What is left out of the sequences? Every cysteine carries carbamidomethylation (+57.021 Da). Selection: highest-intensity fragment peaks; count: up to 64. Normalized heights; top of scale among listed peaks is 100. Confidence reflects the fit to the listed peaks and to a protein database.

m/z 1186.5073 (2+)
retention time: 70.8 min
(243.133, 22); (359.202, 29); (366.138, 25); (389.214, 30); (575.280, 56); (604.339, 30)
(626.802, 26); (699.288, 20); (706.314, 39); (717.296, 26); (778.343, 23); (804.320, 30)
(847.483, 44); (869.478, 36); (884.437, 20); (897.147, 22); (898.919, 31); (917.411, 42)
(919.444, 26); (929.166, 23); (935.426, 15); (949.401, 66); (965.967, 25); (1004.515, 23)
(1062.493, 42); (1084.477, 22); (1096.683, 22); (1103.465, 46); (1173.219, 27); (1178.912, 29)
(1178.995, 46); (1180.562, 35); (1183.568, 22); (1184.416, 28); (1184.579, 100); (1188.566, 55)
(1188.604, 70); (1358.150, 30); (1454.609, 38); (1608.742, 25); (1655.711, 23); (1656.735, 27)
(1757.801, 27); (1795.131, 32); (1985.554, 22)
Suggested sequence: N(+0.98)EEELTSLDDYIENMGENQK [0.90]
Mods: deamidation on N1
Precursor error: -0.4 ppm
Matched intensity: 26%
Bond coverage: 9 of 19
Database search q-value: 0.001
Precursor neutral mass: 2371.000 Da
Annotation:
(243.133, 22) unassigned; (359.202, 29) unassigned; (366.138, 25) unassigned; (389.214, 30) y3; (575.280, 56) y5; (604.339, 30) unassigned
(626.802, 26) unassigned; (699.288, 20) b6-H2O; (706.314, 39) y6; (717.296, 26) b6; (778.343, 23) unassigned; (804.320, 30) b7
(847.483, 44) unassigned; (869.478, 36) unassigned; (884.437, 20) unassigned; (897.147, 22) unassigned; (898.919, 31) unassigned; (917.411, 42) b8
(919.444, 26) unassigned; (929.166, 23) unassigned; (935.426, 15) y16++; (949.401, 66) y8; (965.967, 25) unassigned; (1004.515, 23) unassigned
(1062.493, 42) y9; (1084.477, 22) unassigned; (1096.683, 22) unassigned; (1103.465, 46) unassigned; (1173.219, 27) unassigned; (1178.912, 29) unassigned
(1178.995, 46) unassigned; (1180.562, 35) unassigned; (1183.568, 22) unassigned; (1184.416, 28) unassigned; (1184.579, 100) unassigned; (1188.566, 55) unassigned
(1188.604, 70) unassigned; (1358.150, 30) unassigned; (1454.609, 38) unassigned; (1608.742, 25) unassigned; (1655.711, 23) y14; (1656.735, 27) unassigned
(1757.801, 27) unassigned; (1795.131, 32) unassigned; (1985.554, 22) unassigned

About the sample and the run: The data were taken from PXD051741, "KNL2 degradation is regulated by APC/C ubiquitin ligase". This sample is of Arabidopsis thaliana origin. Experimental condition: extract: IgG bead affinity purification, in-gel tryptic digest. The digest was prepared with trypsin. Instrument for these spectra: maXis.